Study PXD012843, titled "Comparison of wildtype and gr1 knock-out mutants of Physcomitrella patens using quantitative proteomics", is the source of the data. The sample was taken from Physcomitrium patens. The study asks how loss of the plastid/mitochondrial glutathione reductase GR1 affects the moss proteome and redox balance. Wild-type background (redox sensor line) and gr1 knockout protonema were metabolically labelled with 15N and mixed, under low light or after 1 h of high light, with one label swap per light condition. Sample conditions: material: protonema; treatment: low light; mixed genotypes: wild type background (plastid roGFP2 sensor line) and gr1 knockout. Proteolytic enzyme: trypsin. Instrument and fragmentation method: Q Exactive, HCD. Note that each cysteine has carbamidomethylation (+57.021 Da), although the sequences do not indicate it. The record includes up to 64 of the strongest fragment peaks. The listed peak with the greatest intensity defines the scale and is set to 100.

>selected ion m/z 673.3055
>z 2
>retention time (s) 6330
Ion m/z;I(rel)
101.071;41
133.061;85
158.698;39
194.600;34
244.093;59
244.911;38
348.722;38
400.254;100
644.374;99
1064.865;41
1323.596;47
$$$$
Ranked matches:
#1 DQGDNGDPFPGVK - 0.90
Molecular formula: C57H84N16O22
Precursor error: +1.4 ppm
Matched intensity: 48%
Protein match: Peptidase M6-like domain-containing protein (LOC112290453, A0A7I4AJ60)
Position in protein: 459-471
Measured neutral mass: 1344.596 Da
Ion assignments:
mz,ion
101.071,immonium Q
244.093,b2
400.254,y4
644.374,y6